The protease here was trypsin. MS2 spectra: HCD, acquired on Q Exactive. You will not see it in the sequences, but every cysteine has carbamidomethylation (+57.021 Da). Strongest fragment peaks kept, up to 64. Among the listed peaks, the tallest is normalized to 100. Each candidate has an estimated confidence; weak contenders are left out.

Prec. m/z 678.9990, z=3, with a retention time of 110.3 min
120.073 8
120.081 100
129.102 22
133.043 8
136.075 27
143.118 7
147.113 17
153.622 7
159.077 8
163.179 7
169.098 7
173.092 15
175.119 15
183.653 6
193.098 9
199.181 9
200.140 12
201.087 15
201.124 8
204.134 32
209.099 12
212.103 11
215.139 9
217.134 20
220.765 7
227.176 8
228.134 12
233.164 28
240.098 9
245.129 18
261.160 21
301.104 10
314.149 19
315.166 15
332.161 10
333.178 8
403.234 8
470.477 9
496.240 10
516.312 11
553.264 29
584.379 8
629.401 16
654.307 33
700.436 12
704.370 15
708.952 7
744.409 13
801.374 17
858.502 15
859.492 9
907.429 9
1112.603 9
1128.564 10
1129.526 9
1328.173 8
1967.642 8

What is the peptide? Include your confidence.
FLSQPFSVAEQFTGYEGK [99%]

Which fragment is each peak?
120.081 = imm(F); 129.102 = y1-H2O; 136.075 = imm(Y); 147.113 = y1; 159.077 = int(TG); 173.092 = int(AE-CO); 201.087 = int(AE); 201.124 = int(LS); 204.134 = y2; 217.134 = int(PF-CO); 233.164 = a2; 245.129 = int(PF); 261.160 = b2; 314.149 = int(PFS-H2O); 315.166 = y3-H2O; 332.161 = int(PFS); 333.178 = y3; 496.240 = y4; 553.264 = y5; 654.307 = y6; 801.374 = y7; 1129.526 = y10

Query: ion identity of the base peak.
The peak at m/z 120.081 is assigned to imm(F), which represents the immonium ion of phenylalanine.